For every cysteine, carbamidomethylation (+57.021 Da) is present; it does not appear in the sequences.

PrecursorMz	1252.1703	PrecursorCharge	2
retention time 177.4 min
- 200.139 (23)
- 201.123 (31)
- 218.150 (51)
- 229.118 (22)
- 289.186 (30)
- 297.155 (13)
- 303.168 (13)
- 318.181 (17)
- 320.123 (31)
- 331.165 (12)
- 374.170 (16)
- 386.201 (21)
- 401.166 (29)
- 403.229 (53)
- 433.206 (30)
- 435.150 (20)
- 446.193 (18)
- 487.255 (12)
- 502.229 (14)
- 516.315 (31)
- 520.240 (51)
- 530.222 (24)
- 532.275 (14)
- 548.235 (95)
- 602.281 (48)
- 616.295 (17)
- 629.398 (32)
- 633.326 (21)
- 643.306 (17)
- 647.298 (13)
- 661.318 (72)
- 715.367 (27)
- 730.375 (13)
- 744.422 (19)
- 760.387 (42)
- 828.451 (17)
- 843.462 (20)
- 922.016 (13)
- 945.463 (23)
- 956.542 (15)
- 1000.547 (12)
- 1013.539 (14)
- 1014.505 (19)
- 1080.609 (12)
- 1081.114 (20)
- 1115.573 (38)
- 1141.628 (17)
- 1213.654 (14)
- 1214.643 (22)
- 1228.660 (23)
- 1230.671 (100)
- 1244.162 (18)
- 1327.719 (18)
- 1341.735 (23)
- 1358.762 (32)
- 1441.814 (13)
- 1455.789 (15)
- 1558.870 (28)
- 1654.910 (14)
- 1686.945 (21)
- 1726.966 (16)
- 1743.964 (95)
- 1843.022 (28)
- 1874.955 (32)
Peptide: DLDGFLVGGASLKPEFIDIINAKA (0.90)
Molecular formula: C115H183N27O35
Monoisotopic mass: 2502.3370 Da
Bonds covered: 16 of 23
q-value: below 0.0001
Source protein: Triosephosphate isomerase B (tpi1b, Q90XG0)
Position in protein: 225-248
Taxon: Danio rerio
Measured neutral mass: 2502.326 Da
Assigned peaks:
m/z 218.150: y2
m/z 289.186: y3
m/z 403.229: y4
m/z 516.315: y5
m/z 629.398: y6
m/z 744.422: y7
m/z 1230.671: y11
m/z 1358.762: y12
m/z 1558.870: y14
m/z 1686.945: y16
m/z 1743.964: y17
m/z 1843.022: y18
m/z 922.016: y18++
m/z 1080.609: y21++
m/z 229.118: b2
m/z 401.166: b4
m/z 548.235: b5
m/z 661.318: b6
m/z 760.387: b7
m/z 945.463: b10
m/z 1874.955: b18
m/z 200.139: y2-H2O
m/z 386.201: y4-NH3
m/z 1213.654: y11-NH3
m/z 1341.735: y12-NH3
m/z 530.222: b5-H2O
m/z 643.306: b6-H2O
m/z 201.123: a2
m/z 520.240: a5
m/z 633.326: a6
m/z 318.181: internal GFL
m/z 320.123: internal DGF
m/z 374.170: internal PEF
m/z 433.206: internal LDGF
m/z 487.255: internal PEFI
m/z 602.281: internal PEFID
m/z 715.367: internal PEFIDI
m/z 1081.114: y21++ isotope

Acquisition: Material from Danio rerio was analysed. Sample conditions: material: whole brain homogenate. Peptides were generated by digestion with trypsin. The spectra were recorded on Q Exactive.